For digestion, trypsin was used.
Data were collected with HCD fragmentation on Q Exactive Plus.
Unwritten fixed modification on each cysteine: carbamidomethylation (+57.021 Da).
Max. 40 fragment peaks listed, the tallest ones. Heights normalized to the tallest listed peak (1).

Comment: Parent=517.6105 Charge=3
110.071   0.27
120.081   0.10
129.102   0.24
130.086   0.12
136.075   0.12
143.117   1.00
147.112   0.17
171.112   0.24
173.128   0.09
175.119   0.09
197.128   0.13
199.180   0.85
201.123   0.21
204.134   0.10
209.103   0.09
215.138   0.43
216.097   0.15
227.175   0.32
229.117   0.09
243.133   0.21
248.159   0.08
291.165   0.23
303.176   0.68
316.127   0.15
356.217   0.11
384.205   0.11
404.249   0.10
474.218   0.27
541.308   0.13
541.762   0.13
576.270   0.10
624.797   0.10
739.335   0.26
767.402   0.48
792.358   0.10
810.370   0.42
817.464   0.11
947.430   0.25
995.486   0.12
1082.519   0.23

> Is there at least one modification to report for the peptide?
No, none to report.

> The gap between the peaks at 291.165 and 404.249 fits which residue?
Difference 113.084, in line with leucine or isoleucine (L/I) (residue mass 113.084).

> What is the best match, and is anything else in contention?
IIELSGGNPEHISGK [0.99]

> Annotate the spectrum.
y1+ 147.112
y2+ 204.134
y3+ 291.165
y4+ 404.249
y5+ 541.308
y7+ 767.402
y7++ 384.205
y10+ 995.486
y11+ 1082.519
y11++ 541.762
b2+ 227.175
b3+ 356.217
y1-H2O+ 129.102
y1-NH3+ 130.086
a2+ 199.180
immonium H 110.071
Likely interfering peptide: GLMTTVHAYTGDQR [z=3] - b2+ 171.112, y1+ 175.119, y2+ 303.176, y5+ 576.270, y6+ 739.335, y7+ 810.370, y8+ 947.430